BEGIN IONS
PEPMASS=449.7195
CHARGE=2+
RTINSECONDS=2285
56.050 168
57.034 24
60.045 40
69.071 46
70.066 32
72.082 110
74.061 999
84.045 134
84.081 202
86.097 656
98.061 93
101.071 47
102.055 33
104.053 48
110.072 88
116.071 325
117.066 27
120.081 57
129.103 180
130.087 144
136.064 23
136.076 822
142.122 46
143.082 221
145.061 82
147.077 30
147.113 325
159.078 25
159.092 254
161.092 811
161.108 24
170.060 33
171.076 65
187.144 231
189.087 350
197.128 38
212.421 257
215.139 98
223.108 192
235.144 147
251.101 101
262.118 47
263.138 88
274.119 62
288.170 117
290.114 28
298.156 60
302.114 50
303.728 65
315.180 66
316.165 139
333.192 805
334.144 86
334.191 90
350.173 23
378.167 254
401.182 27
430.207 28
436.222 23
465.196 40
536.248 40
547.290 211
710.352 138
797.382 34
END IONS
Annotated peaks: 74.06 [a1] | 136.08 [immonium Y] | 161.09 [a2] | 333.19 [y2] | 189.09 [b2] | 147.11 [y1] | 378.17 [int YVD] | 159.09 [immonium W] | 547.29 [y4] | 84.08 [immonium K-NH3] | 223.11 [int SY-CO] | 129.10 [y1-H2O] | 235.14 [int YV-CO] | 130.09 [y1-NH3] | 316.17 [y2-NH3] | 710.35 [y5] | 72.08 [immonium V] | 251.10 [int SY] | 263.14 [int YV] | 334.14 [b3-H2O] | 315.18 [y2-H2O] | 171.08 [b2-H2O] | 274.12 [int DW-CO] | 302.11 [int DW] | 465.20 [int SYVD] | 60.05 [immonium S] | 797.38 [y6] | 430.21 [y3-H2O] | 401.18 [int VDW] | 350.17 [int SYV]
Candidate sequences: {"TSYVDWK": "99%"}
Modifications: none; Calculated monoisotopic mass: 897.4232 Da; Protein: ABC transporter substrate-binding protein (mtsA2, A0A3F3H2L0); Protein positions: 283-289; Observed mass: 897.424 Da; Order not fixed by the main ion series: V4-D5

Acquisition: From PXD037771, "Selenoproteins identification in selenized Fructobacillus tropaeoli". In terms of species, the sample is from Fructobacillus tropaeoli. Sample conditions: strain: CRL 2034; material: cell-free extract; medium: MRSf; time: 24 h growth; extract: size-exclusion chromatography selenium peak fraction, trypsin digest. Proteins were cut into peptides with trypsin. MS/MS on Q Exactive HF, fragmentation by HCD.